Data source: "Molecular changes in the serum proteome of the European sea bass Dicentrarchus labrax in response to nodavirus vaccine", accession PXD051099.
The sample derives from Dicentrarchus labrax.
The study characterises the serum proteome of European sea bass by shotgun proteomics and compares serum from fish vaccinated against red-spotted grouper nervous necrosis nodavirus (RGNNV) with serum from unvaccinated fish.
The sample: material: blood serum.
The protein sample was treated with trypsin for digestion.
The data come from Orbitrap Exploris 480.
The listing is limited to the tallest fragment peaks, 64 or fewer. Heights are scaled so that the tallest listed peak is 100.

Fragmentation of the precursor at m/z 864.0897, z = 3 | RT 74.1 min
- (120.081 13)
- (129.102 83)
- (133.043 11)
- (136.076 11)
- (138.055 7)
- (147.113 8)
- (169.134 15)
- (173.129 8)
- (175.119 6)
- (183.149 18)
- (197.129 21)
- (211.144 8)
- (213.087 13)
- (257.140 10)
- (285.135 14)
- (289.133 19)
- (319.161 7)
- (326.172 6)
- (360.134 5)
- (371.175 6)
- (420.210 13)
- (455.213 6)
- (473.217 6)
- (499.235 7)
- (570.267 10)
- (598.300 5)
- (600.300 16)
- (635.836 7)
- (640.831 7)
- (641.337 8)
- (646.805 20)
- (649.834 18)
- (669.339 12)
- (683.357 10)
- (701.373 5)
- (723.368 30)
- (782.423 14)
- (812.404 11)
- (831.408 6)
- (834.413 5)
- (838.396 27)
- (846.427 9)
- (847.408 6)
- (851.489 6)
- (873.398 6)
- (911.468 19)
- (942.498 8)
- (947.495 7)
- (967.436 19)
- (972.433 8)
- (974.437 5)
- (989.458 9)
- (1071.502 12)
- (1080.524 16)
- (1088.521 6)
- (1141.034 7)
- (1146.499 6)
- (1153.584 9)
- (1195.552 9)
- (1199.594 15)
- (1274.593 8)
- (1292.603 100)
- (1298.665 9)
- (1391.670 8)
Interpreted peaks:
y1 147.113
y3 319.161
y4 420.210
y7 723.368
y8 838.396
y9 967.436
y10 1080.524
y11 1195.552
y12 1292.603
y12++ 646.805
y13 1391.670
y20++ 1141.034
b2 197.129
b5 598.300
b6 669.339
b7 782.423
b8 911.468
b9 1071.502
b10 1199.594
b10++ 600.300
b11 1298.665
b11++ 649.834
y1-H2O 129.102
y12-H2O 1274.593
b11-H2O++ 640.831
a2 169.134
int. PI-CO 183.149
int. PI 211.144
int. PD 213.087
int. C(cam)K 289.133
int. PDI 326.172
int. C(cam)QA 360.134
int. PIC(cam) 371.175
int. PDIE 455.213
int. IC(cam)QA 473.217
int. PIC(cam)Q 499.235
int. PIC(cam)QA 570.267
int. PIC(cam)QAI 683.357
imm. F 120.081
imm. C(cam) 133.043
b11-H2O++ 13C 641.337
Candidate: VPIC(cam)QAIEC(cam)KVPDIEN(deam)GFVTGDK (confidence 0.95); alternatively PVIC(cam)QAIEC(cam)KVPDIEN(deam)GFVTGDK (confidence 0.05)
Modified residues: carbamidomethylation on C4, carbamidomethylation on C9 and deamidation on N16; Calculated mass: 2589.2455 Da; Precursor mass error: +0.7 ppm; Bonds covered: 17 of 22; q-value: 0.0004; Taxon: Dicentrarchus labrax; Order not fixed by the main ion series: V1-P2, C4-Q5, G17-V19, G21-D22